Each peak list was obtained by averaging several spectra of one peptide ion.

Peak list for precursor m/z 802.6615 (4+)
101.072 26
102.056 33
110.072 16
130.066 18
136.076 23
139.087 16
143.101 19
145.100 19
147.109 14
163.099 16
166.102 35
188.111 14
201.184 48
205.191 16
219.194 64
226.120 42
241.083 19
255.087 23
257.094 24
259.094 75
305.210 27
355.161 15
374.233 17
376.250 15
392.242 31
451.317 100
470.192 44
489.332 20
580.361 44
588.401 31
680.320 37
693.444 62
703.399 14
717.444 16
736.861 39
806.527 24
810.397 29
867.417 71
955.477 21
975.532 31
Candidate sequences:
1. (itraq8)-SPVN(deam)DHPFC(cam)LFNPQEDAQILEK(itraq8) | almost certain, 99%
Modifications: an iTRAQ 8-plex tag on the N-terminus, deamidation on N4, carbamidomethylation on C9 and an iTRAQ 8-plex tag on K22
Formula: C129[13C]14H219N35[15N]2O44S
Intensity explained: 51%
Backbone bonds with an ion: 11 of 21
Source protein: Serine/threonine kinase YeaG (yeaG, P0ACY3)
Order taken from the database: P2-N4, D5-H6, P7-C9, P13-Q18
Fragment assignments: 101.072 = immonium Q | 102.056 = immonium E | 110.072 = immonium H | 305.210 = tag ion | 355.161 = internal PQE | 392.242 = b1 | 451.317 = y1 | 470.192 = internal PQED | 580.361 = y2 | 680.320 = b9²⁺ | 693.444 = y3 | 703.399 = b4 | 736.861 = b10²⁺ | 806.527 = y4 | 810.397 = b11²⁺ | 867.417 = b12²⁺ | 955.477 = b6

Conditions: Source species: Escherichia coli. Ions fragmented via HCD.